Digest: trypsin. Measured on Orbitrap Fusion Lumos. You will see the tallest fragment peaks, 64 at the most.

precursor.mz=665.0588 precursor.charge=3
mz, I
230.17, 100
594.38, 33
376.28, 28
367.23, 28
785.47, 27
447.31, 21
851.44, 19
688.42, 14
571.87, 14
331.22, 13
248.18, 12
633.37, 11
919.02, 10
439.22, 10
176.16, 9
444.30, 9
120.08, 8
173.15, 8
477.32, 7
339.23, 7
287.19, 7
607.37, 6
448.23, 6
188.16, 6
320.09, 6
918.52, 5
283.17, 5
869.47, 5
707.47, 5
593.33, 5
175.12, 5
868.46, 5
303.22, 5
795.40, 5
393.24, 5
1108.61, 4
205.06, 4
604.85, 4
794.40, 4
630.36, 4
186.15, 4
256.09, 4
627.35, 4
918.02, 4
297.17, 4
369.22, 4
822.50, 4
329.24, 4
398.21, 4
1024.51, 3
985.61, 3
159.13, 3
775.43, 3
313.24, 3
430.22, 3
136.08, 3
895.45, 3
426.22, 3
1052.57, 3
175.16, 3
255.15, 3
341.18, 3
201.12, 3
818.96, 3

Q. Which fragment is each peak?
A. 376.28 y(1) +K(tmt); 477.32 y(2) +T; 688.42 y(4) +PN; 785.47 y(5) +P; 393.24 y(5)^2; 571.87 y(6)^2 +K(tmt); 775.43 y(9)^2 +YED; 331.22 b(1) +(tmt)-T; 444.30 b(2) +L; 607.37 b(3) +Y; 851.44 b(5) +ED; 604.85 b(6)^2 +K(tmt); 303.22 a(1); 136.08 imm Y; 230.17 whole tag

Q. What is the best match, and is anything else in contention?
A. (tmt)-TLYEDK(tmt)PPNTK(tmt) 99%
Another precursor seems to contribute: (tmt)-HPESNTAGM(ox)DIFAK(tmt), charge 3, m/z 664.68; its peaks: 447.31 y(2); 593.33 b(3); 594.38 y(3); 707.47 y(4); 794.40 b(5); 822.50 y(5); 895.45 b(6)